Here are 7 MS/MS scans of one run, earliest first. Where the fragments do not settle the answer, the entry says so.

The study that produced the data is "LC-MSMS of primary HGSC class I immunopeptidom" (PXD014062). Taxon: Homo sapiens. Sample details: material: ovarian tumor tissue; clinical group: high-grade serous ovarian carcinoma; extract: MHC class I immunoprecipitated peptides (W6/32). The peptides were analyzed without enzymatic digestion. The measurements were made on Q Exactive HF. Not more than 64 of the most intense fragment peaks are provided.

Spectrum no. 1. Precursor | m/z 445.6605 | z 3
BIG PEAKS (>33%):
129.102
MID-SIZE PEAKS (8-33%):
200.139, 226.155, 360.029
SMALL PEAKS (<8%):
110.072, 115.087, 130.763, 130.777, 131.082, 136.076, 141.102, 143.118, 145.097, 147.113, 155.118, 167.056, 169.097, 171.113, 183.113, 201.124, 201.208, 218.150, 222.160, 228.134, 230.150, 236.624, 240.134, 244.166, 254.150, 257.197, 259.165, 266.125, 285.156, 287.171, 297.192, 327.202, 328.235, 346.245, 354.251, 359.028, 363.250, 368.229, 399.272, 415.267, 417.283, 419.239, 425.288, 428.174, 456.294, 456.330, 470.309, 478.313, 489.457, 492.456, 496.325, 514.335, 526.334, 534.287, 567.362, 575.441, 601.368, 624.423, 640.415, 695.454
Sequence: no confident match
Neutral mass: 1333.960 Da

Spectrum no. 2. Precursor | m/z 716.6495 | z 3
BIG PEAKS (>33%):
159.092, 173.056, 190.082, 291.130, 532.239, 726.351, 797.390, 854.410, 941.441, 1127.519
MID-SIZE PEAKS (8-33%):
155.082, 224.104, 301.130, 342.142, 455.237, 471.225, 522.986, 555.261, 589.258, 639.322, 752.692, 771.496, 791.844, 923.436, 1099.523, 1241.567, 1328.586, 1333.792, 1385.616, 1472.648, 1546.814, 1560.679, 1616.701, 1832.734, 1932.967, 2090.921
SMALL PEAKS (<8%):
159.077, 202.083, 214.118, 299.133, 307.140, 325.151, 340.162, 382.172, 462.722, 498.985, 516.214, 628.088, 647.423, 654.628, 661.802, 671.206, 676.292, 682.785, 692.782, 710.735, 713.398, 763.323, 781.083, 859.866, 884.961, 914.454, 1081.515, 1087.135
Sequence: SPRNPSSAGSWNSGSSGPGSTGN
Confidence: almost certain, 99%
Formula: C85H130N30O36
Precursor mass error: +0.1 ppm
Protein match: Fibrinogen alpha chain (FGA, P02671)
Neutral mass: 2146.927 Da
Residues whose order the peaks leave open: S1-N4, P5-S6, P18-S20, G22-N23
Identified fragments: y2 = 190.082, y3 = 291.130, y6 = 532.239, y7 = 589.258, y8 = 676.292, y9 = 763.323, b4 = 455.237, b6 = 639.322, b7 = 726.351, b8 = 797.390, b9 = 854.410, b10 = 941.441, b10++ = 471.225, b11 = 1127.519, b12 = 1241.567, b13 = 1328.586, b14 = 1385.616, b15 = 1472.648, b17 = 1616.701, y2-NH3 = 173.056, b10-H2O = 923.436, b11-H2O++ = 555.261, a11 = 1099.523, int GP = 155.082, int SA = 159.077, int NS = 202.083, int NPS = 299.133, int WN = 301.130, immonium W = 159.092

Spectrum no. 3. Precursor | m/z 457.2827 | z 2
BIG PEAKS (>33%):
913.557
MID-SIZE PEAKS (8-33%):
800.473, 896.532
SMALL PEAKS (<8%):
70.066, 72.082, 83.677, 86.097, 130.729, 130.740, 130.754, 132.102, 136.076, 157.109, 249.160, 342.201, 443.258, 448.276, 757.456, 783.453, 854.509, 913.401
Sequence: no reliable match
Neutral mass: 912.551 Da

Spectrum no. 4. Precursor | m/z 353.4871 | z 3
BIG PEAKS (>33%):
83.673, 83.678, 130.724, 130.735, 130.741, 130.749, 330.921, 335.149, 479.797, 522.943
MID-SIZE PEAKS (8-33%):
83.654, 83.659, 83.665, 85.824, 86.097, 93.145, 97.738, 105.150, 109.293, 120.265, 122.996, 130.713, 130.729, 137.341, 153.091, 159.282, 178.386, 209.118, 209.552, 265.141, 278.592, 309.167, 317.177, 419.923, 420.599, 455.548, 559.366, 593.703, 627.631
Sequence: not identified
Neutral mass: 1057.439 Da

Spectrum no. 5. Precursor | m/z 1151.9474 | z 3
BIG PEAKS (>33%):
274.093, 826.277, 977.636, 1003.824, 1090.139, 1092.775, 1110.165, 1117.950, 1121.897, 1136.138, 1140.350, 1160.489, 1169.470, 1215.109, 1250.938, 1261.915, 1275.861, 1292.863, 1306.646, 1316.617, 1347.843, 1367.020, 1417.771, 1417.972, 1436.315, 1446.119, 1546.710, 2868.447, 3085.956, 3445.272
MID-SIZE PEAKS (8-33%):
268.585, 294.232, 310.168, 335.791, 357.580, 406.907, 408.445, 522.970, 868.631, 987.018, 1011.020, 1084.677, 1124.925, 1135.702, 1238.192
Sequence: no peptide assigned
Neutral mass: 3452.820 Da

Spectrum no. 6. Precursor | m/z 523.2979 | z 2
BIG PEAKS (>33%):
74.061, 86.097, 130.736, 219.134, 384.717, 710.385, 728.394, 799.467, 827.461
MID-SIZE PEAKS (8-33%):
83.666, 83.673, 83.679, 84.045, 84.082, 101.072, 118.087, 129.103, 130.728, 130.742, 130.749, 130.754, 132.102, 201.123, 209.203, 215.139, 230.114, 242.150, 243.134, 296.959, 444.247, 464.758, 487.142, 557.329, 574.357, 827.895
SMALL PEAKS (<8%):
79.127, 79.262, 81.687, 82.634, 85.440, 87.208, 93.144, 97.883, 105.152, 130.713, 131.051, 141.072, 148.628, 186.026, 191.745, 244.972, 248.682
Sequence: none found
Neutral mass: 1044.581 Da

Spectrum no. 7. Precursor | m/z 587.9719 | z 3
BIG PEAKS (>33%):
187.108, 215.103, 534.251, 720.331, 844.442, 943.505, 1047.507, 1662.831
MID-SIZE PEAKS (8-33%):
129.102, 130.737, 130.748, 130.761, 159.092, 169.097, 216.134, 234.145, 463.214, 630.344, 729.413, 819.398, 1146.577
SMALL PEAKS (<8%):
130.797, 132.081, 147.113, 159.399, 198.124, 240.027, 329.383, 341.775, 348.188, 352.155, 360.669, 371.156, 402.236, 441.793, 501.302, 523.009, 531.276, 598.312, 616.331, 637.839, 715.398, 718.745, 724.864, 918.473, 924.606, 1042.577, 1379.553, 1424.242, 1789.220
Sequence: VDVSSKVEVVWADNSK
Confidence: almost certain, 99%
Formula: C77H124N20O27
Precursor mass error: -0.3 ppm
Protein match: (E3-independent) E2 ubiquitin-conjugating enzyme (UBE2O, Q9C0C9)
Neutral mass: 1760.894 Da
Residues whose order the peaks leave open: V3-S5
Identified fragments: y1 = 147.113, y2 = 234.145, y3 = 348.188, y4 = 463.214, y5 = 534.251, y6 = 720.331, y6++ = 360.669, y7 = 819.398, y8 = 918.473, y9 = 1047.507, y10 = 1146.577, y11++ = 637.839, y15 = 1662.831, b2 = 215.103, b6 = 616.331, b7 = 715.398, b8 = 844.442, b9 = 943.505, b10 = 1042.577, y1-H2O = 129.102, y2-H2O = 216.134, y6-NH3++ = 352.155, a2 = 187.108, int VSSK = 402.236, immonium W = 159.092